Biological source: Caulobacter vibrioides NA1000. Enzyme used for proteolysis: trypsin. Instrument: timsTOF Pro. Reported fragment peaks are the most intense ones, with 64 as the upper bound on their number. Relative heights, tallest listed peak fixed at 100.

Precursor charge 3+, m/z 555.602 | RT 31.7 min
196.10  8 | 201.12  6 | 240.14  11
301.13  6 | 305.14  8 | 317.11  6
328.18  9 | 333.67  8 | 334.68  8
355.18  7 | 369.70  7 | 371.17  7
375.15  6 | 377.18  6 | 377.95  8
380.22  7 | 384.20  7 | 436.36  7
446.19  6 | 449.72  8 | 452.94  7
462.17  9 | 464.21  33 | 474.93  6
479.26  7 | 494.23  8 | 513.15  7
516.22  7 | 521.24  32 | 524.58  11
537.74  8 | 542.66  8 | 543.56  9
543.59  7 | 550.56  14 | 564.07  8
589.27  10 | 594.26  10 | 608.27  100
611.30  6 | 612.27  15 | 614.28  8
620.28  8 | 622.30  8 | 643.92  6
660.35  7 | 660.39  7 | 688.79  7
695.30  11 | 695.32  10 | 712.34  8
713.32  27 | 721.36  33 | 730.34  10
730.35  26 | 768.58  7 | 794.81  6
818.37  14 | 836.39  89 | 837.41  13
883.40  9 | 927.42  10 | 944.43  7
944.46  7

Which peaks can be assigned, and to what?
464.21: y4; 521.24: y5 +G; 608.27: y6 +S; 721.36: y7 +L; 836.39: y8 +D; 730.35: b6; 944.46: b8 +VD; 695.32: b13++; 818.37: y8-H2O; 240.14: b2-NH3; 611.30: b5-H2O; 612.27: b5-NH3; 712.34: b6-H2O; 713.32: b6-NH3; 927.42: b8-NH3; 201.12: int. TV

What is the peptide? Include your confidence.
  QKGWETVDLSGGMEK - 0.99

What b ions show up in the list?
b6, b8 and b13.

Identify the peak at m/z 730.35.
Assignment for m/z 730.35: b6, i.e. the first 6 residues (QKGWET), charge 1+.